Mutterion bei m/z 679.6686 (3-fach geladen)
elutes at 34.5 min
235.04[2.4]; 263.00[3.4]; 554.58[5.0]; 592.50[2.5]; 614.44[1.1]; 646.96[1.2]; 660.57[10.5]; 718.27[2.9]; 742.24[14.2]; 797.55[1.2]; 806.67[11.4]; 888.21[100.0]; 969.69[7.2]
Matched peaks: 554.58: y10^2, 660.57: y12^2, 742.24: y13^2, 806.67: y14^2, 888.21: y15^2, 592.50: y15^3, 969.69: y16^2, 263.00: b2, 718.27: b5, 235.04: a2
Possible sequences:
- VYYEYPDTKFEDLVAGK (confidence 0.90)
PTMs: none | Formula: C96H137N19O30 | Theoretical neutral mass: 2035.9779 Da | Mass error: +3.0 ppm | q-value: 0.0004 | Precursor neutral mass: 2035.984 Da | Specificity: one end was not made by the enzyme

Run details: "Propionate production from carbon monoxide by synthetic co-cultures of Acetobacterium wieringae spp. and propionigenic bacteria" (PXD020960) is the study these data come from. The study covers Acetobacterium wieringae and Anaerotignum neopropionicum DSM 3847. Conditions of this sample: strain: Acetobacterium wieringae strain JM + Anaerotignum neopropionicum DSM 3847; material: cell pellet; treatment: carbon monoxide with 20 mM acetate; medium: basal medium with 1 mM formate, 0.1 g/L yeast extract, 20 mM acetate, CO/N2/CO2 (50:30:20) headspace; time: day 4; extract: SDS lysate, in-gel trypsin digest; fraction: gel slice 2. The enzyme used for digestion was trypsin. The instrument was LTQ Orbitrap, and the fragmentation method was CID. The fragment scans are low resolution (about ±0.5 m/z).